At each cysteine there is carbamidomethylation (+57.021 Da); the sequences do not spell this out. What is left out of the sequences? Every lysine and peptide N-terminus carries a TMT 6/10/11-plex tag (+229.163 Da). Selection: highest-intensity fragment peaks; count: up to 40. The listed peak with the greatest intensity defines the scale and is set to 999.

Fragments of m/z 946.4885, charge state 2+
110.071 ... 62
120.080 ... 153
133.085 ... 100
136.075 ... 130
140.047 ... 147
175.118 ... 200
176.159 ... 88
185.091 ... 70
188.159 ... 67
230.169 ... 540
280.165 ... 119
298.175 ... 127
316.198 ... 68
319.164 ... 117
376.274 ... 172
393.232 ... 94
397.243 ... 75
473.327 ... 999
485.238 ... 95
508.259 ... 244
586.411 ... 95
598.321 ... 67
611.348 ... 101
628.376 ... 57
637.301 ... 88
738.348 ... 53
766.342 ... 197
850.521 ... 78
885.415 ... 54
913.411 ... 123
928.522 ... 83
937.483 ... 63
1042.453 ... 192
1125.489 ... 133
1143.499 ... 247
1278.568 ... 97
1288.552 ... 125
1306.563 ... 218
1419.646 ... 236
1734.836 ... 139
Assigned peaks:
376.27	y1
473.33	y2
586.41	y3
850.52	y5
393.23	b1
508.26	b2
637.30	b3
766.34	b4
913.41	b5
1042.45	b6
1143.50	b7
1306.56	b8
1419.65	b9
1125.49	b7-H2O
1288.55	b8-H2O
738.35	a4
885.42	a5
1278.57	a8
937.48	precursor-H2O 2+
120.08	F immonium
136.08	Y immonium
230.17	cleaved tag
Peptide call: YDEEFETYLPK - near certain, 99%
PTMs: only the fixed ones | Chemical formula: C83[13C]8H132N14[15N]2O27 | Monoisotopic mass: 1890.9657 Da | Intensity explained: 71% | Cleavages seen: 10 of 10 | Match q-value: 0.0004 | Measured neutral mass: 1890.962 Da

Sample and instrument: Sample from Nematostella vectensis. The sample: material: decellularized mesoglea (extracellular matrix). Protease used: trypsin. Analysis was carried out on Q Exactive.